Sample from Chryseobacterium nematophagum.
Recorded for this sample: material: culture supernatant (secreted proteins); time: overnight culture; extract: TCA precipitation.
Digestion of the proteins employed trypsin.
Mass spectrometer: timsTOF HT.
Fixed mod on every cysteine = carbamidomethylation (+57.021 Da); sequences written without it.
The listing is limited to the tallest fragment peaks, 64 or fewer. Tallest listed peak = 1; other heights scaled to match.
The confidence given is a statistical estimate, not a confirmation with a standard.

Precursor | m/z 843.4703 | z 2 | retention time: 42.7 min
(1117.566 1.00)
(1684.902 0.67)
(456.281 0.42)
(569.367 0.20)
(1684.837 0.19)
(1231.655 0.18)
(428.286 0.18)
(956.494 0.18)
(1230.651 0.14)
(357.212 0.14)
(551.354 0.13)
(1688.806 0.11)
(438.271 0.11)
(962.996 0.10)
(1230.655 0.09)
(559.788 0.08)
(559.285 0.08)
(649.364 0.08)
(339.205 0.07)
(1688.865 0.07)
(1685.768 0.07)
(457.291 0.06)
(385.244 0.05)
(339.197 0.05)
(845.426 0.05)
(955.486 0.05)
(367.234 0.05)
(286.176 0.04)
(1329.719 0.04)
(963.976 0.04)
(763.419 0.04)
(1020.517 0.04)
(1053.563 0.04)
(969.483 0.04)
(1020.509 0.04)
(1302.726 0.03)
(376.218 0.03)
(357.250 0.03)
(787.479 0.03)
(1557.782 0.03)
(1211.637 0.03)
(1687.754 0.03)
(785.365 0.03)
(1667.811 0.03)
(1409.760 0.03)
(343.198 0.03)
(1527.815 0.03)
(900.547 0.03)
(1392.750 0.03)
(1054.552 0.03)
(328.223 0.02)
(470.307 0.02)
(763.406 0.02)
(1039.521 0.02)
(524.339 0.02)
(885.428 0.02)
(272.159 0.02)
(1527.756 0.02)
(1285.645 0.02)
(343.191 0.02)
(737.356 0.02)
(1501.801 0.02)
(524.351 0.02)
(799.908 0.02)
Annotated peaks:
- int TAV, 272.16
- b3, 286.18
- b4-18, 339.21
- b4, 357.21
- int LTAV, 385.24
- a5, 428.29
- b5-18, 438.27
- b5, 456.28
- b6-18, 551.35
- y9(2+), 559.29
- y9(2+) iso1, 559.79
- b6, 569.37
- y5, 649.36
- y6, 763.41
- y8, 1020.51
- y9, 1117.57
- y10, 1230.65
- y10 iso1, 1231.66
- y11, 1329.72
- y13, 1501.80
Proposed sequence: ALTAVIPQENPYTIR (0.99)
PTMs: none
Error: +6.7 ppm
Backbone bonds with an ion: 8 of 14
Protein: Polyribonucleotide nucleotidyltransferase (pnp, A0A3M7LB78)
Order taken from the database: A1-L2, Q8-E9, P11-R15